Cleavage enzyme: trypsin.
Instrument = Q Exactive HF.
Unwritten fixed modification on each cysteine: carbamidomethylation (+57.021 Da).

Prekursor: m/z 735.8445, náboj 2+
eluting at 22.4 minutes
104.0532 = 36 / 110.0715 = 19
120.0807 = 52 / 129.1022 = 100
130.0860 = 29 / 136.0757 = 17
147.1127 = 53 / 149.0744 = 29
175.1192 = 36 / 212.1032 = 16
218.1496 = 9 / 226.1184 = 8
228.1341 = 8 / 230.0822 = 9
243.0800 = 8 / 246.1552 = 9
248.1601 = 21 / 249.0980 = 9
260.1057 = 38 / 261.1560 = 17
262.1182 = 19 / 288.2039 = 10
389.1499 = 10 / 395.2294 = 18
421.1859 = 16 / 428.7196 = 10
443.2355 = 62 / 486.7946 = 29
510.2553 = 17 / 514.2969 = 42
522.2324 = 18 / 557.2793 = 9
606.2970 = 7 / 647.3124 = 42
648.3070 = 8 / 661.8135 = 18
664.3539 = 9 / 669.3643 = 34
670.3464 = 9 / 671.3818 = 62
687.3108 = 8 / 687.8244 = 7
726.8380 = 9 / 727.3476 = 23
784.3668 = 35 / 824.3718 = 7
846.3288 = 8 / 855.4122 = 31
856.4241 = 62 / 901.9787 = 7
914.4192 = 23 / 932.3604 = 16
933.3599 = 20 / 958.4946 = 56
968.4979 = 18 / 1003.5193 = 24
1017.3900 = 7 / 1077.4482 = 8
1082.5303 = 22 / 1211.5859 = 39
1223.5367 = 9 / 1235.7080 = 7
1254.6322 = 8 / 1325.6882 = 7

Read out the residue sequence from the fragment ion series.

The neutral mass calculated from the precursor m/z 735.8445 and charge 2+ is 1469.674 Da.

Beginning at water plus a proton (19.018), read the y ions from the C-terminus:
y1 147.1127: +128.0949 = K
y2 248.1601: +101.0474 = T
y3 395.2294: +147.0693 = F
y4 510.2553: +115.0259 = D
y5 647.3124: +137.0571 = H
y6 784.3668: +137.0544 = H
y7 855.4122: +71.0454 = A
y8 968.4979: +113.0857 = L/I
y9 1082.5303: +114.0324 = N
y10 1211.5859: +129.0556 = E
From the end of the y ladder to the whole peptide (MH+): 259.10 = perhaps C(+57.02) + V, or M + Q (order unknown)

From the N-terminus, the b series, with one proton (1.007) as its origin:
b2 260.1057: +259.0984 = perhaps C(+57.02) + V, or M + Q (order unknown)
b3 389.1499: +129.0442 = E
b? 687.3108: +298.1609 = an unresolved gap
b? 824.3718: +137.0610 = H
b? 1223.5367: +399.1649 = an unresolved gap
Gap from the last b ion to MH+ - H2O: 229.13 = perhaps K + T (order unknown)

Putting the steps together: [259.0984 Da]ENLAHHDFTK. This is not a full sequence. Each L may be isoleucine.

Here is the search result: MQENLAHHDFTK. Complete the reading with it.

259.0984: MQ, 259.099 by calculation
Total: 1469.672 Da calculated, 1469.674 Da from the precursor.

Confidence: secure
Fragment assignments: {"104.0532": "immonium M", "110.0715": "immonium H", "120.0807": "immonium F", "129.1022": "y(1)-H2O+", "130.0860": "y(1)-NH3+", "147.1127": "y(1)+", "243.0800": "b(2)-NH3+", "248.1601": "y(2)+", "260.1057": "b(2)+", "389.1499": "b(3)+", "395.2294": "y(3)+", "510.2553": "y(4)+", "606.2970": "y(10)++", "647.3124": "y(5)+", "661.8135": "y(11)-NH3++", "687.3108": "b(6)+", "726.8380": "precursor-H2O++", "784.3668": "y(6)+", "824.3718": "b(7)+", "855.4122": "y(7)+", "968.4979": "y(8)+", "1082.5303": "y(9)+", "1211.5859": "y(10)+", "1223.5367": "b(10)+"}